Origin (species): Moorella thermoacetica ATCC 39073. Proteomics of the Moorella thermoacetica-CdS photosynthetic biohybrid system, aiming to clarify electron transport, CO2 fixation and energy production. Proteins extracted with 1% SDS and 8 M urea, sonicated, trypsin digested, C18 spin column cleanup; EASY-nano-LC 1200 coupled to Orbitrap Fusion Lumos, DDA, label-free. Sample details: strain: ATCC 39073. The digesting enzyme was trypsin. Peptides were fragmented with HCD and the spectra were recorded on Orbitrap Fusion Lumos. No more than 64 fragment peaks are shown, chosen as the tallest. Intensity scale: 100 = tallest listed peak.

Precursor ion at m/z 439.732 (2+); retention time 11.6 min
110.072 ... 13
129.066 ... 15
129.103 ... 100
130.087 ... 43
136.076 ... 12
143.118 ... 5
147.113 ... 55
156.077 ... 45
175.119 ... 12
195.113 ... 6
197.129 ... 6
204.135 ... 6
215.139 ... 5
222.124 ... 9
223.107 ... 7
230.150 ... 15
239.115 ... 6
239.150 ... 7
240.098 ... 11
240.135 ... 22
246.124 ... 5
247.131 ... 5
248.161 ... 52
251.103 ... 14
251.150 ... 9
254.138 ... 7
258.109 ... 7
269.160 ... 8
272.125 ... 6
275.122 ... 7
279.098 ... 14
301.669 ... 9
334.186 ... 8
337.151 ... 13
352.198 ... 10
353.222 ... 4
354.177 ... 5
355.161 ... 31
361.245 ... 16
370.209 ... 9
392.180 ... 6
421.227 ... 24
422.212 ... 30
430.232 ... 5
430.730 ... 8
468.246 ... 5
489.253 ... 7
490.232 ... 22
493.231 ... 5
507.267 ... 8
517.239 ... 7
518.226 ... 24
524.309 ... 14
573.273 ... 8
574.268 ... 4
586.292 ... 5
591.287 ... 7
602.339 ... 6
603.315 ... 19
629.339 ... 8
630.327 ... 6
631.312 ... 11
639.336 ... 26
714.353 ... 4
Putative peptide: (pyro)-QKDYLTK
Confidence: 90%
Also possible: -
Theoretical neutral mass: 877.4545 Da
Explained intensity: 61%
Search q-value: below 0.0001
Residues the ladder does not order: Q1-K2
Fragment annotation: 129.103 is y1-H2O | 147.113 is y1 | 248.161 is y2 | 130.087 is y1-NH3 | 355.161 is b3 | 639.336 is y5 | 518.226 is b4 | 240.135 is b2 | 490.232 is a4 | 603.315 is a5 | 361.245 is y3 | 230.150 is y2-H2O | 251.103 is b4-NH3 2+ | 524.309 is y4 | 279.098 is internal-DY | 337.151 is b3-H2O | 136.076 is imm Y | 631.312 is b5 | 222.124 is b2-H2O | 430.730 is prec-H2O 2+ | 223.107 is b2-NH3 | 392.180 is internal-DYL | 197.129 is internal-LT-H2O | 493.231 is internal-DYLT | 215.139 is internal-LT | 714.353 is b6-H2O